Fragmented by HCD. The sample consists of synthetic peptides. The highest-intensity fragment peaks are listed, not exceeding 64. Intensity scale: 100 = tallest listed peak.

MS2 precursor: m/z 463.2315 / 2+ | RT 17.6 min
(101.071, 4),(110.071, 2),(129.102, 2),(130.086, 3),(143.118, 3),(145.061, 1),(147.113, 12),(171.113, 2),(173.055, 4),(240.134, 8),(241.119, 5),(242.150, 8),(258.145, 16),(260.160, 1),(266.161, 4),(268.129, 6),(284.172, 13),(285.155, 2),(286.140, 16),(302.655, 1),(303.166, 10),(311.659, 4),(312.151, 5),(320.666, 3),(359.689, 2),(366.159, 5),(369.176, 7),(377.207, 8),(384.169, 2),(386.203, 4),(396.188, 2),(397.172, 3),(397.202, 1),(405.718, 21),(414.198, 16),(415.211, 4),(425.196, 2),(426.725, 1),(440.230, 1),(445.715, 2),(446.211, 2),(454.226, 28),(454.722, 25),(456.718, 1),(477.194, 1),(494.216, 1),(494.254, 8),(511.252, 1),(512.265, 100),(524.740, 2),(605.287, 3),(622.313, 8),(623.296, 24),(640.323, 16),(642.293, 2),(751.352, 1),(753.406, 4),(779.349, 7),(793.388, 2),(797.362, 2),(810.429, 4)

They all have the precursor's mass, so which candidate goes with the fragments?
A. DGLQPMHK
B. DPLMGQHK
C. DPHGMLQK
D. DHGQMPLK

Select A (DGLQPMHK).

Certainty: secure
Interpreted peaks: 147.113: y1, 284.172: y2, 415.211: y3, 512.265: y4, 640.323: y5, 320.666: y5²⁺, 753.406: y6, 377.207: y6²⁺, 810.429: y7, 405.718: y7²⁺, 173.055: b2, 286.140: b3, 414.198: b4, 511.252: b5, 642.293: b6, 779.349: b7, 129.102: y1-H2O, 130.086: y1-NH3, 266.161: y2-H2O, 494.254: y4-H2O, 623.296: y5-NH3, 312.151: y5-NH3²⁺, 397.202: y7-NH3²⁺, 268.129: b3-H2O, 396.188: b4-H2O, 397.172: b4-NH3, 145.061: a2, 258.145: a3, 386.203: a4, 751.352: a7, 454.226: prec-H2O²⁺, 454.722: prec-NH3²⁺, 143.118: internal GL-CO, 171.113: internal GL, 242.150: internal LQ, 366.159: internal PMH, 494.216: internal QPMH, 101.071: immonium Q, 110.071: immonium H